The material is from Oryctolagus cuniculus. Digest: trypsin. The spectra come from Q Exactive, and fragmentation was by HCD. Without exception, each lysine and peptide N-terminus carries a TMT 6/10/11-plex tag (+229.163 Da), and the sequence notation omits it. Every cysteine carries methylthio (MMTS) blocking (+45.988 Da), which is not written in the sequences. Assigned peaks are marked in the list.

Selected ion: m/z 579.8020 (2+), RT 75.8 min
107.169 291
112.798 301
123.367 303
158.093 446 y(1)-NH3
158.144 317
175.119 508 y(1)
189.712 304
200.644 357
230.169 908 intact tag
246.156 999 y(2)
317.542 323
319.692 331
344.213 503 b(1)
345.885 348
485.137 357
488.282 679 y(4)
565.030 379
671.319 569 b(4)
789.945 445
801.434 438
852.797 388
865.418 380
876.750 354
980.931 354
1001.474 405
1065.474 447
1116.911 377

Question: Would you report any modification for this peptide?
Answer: No, nothing to report.

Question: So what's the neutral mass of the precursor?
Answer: 1157.589 Da. Working: subtract the proton mass 1.00728 from the m/z, then multiply by 2.

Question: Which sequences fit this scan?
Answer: NPDDIEAR
Chance of being right: 98%

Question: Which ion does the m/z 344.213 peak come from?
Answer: The ion at m/z 344.213 is b(1), corresponding to the first residue (N), charge 1+.

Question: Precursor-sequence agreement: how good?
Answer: Compared with the calculated m/z (579.8013), the error amounts to +1.3 ppm.

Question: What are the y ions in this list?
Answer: y1, y2 and y4.